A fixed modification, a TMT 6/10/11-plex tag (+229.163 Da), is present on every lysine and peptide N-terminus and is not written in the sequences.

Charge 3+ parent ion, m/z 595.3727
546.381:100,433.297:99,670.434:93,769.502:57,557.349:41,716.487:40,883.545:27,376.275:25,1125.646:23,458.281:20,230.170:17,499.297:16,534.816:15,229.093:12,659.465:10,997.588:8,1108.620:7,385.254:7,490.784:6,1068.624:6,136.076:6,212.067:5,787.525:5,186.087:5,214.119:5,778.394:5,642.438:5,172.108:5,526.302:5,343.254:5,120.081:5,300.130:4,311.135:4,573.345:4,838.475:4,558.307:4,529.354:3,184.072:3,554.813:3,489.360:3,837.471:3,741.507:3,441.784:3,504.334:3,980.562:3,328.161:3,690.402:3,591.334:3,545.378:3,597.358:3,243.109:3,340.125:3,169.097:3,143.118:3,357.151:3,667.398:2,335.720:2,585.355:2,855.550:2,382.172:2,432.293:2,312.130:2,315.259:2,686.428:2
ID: IDVLVNNAGILGK (0.99)
Observed mass: 1783.096 Da
Fragment annotation:
mz,ion
186.087,int. NA
214.119,int. VN
229.093,int. NN
230.170,whole tag
243.109,int. NAG
300.130,int. NNA
315.259,a1
328.161,int. VNN
343.254,b1
357.151,int. NNAG
376.275,y1
433.297,y2
458.281,b2
529.354,a3
546.381,y3
557.349,b3
642.438,y4-NH3
659.465,y4
670.434,b4
716.487,y5
741.507,a5
769.502,b5
787.525,y6
855.550,a6
883.545,b6
980.562,b7-NH3
997.588,b7
1068.624,b8
1108.620,b9-NH3
1125.646,b9

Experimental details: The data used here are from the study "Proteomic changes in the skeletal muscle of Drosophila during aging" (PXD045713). Sample from Drosophila melanogaster. Experimental condition: run type: fraction series; strain: w1118; material: thorax (skeletal muscle), male; mixed conditions: age 1 week and 8 weeks; fraction: 14. Enzyme used for proteolysis: trypsin. The instrument was Orbitrap Fusion, and the fragmentation method was HCD.